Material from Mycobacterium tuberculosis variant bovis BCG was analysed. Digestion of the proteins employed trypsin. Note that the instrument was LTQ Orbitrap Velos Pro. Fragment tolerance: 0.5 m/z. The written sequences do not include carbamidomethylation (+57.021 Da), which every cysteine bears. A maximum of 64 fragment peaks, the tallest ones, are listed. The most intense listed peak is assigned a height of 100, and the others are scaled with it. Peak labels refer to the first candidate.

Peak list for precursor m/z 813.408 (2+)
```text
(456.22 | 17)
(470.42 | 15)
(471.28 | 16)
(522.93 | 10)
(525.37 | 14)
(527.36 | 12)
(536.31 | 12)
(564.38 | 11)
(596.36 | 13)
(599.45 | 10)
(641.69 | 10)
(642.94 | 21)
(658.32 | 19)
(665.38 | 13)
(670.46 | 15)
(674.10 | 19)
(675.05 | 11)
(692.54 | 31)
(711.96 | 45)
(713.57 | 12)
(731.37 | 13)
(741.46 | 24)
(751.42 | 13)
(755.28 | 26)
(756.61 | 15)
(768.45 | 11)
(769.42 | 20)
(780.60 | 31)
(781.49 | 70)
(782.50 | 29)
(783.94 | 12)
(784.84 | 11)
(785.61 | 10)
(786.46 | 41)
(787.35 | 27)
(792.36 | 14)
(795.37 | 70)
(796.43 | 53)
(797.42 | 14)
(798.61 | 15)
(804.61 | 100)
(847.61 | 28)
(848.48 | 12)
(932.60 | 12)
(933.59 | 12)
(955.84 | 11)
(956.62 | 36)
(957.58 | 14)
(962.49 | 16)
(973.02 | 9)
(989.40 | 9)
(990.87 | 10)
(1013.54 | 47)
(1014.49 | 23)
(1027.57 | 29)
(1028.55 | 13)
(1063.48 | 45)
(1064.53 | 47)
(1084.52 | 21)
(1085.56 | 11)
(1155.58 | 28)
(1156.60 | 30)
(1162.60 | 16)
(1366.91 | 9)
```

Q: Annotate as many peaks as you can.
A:
m/z 456.22: y4
m/z 527.36: y5 +A
m/z 658.32: y6 +M
m/z 786.46: y7 +Q
m/z 956.62: y9 +GI
m/z 1027.57: y10 +A
m/z 1155.58: y11 +Q
m/z 642.94: y12++ +E
m/z 692.54: y13++ +V
m/z 471.28: b4
m/z 599.45: b5 +Q
m/z 670.46: b6 +A
m/z 768.45: y7-H2O
m/z 769.42: y7-NH3
m/z 804.61: precursor-H2O++
m/z 787.35: y7 isotope
m/z 957.58: y9 isotope
m/z 1028.55: y10 isotope

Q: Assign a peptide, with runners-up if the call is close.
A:
#1 LEVEQAGIQMAGHSR 99%

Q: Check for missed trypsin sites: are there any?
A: Missed cleavages: none.

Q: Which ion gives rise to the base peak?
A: The m/z 804.61 peak is precursor-H2O++, meaning the whole peptide after loss of water.

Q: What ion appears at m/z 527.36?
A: Ion y5 is the peak at m/z 527.36: the last 5 residues (AGHSR), charge 1+.

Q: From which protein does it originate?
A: PspA protein (pspA, P9WHP5), residues 216 to 230.